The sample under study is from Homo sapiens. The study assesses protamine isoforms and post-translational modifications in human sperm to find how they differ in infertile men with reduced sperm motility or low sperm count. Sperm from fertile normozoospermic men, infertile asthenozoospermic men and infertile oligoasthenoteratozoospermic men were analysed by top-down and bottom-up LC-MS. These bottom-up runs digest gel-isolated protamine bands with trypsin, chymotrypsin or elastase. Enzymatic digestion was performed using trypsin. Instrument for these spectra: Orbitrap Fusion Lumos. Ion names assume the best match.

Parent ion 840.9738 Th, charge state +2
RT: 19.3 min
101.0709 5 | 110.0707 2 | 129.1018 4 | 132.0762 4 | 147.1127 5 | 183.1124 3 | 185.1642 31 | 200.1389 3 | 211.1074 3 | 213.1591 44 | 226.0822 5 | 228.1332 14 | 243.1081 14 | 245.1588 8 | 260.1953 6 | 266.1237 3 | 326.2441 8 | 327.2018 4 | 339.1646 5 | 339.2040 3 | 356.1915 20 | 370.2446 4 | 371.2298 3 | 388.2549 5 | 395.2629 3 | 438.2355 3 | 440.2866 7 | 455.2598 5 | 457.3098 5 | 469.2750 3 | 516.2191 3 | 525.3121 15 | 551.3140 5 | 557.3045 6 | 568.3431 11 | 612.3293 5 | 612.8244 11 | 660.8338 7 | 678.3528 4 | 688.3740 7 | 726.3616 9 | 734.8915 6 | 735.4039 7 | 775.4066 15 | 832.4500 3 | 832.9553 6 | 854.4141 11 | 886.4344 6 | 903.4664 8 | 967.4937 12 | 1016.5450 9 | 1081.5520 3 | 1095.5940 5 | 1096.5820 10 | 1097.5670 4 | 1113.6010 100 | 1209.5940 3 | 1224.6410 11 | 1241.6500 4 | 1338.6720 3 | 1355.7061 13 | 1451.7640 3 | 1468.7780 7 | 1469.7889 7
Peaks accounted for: y1 +K = 147.1127; y2 +L = 260.1953; y3 +Q = 388.2549; y4 +H = 525.3121; y5 +Y = 688.3740; y6 +S = 775.4066; y7 +Q = 903.4664; y8 +L = 1016.5450; y9 +P = 1113.6010; y9^2 = 557.3045; y10 +Q = 1241.6500; y11 +N = 1355.7061; y11^2 = 678.3528; y12 +L = 1468.7780; y12^2 = 734.8915; b2 +LV = 213.1591; b3 +L = 326.2441; b4 +N = 440.2866; b5 +Q = 568.3431; y1-18 = 129.1018; y3-18 = 370.2446; y3-17 = 371.2298; y7-17 = 886.4344; y9-18 = 1095.5940; y9-17 = 1096.5820; y10-17 = 1224.6410; y10-18^2 = 612.3293; y10-17^2 = 612.8244; y11-17 = 1338.6720; y12-17 = 1451.7640; b5-17 = 551.3140; a2 = 185.1642; parent-17^2 = 832.4500; int(LN-28) = 200.1389; int(LN) = 228.1332; int(NQ) = 243.1081; int(HQ) = 266.1237; int(VLN) = 327.2018; int(QPL) = 339.2040; int(LNQ) = 356.1915; int(VLNQ) = 455.2598; int(QSYH) = 516.2191; imm(Q) = 101.0709; imm(H) = 110.0707; y12 iso1 = 1469.7889
First choice: LVLNQPLQSYHQLK
Conf.: 99%
Also possible: none close
Theoretical neutral mass: 1679.9359 Da
Error: -1.7 ppm
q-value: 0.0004
Precursor neutral mass: 1679.933 Da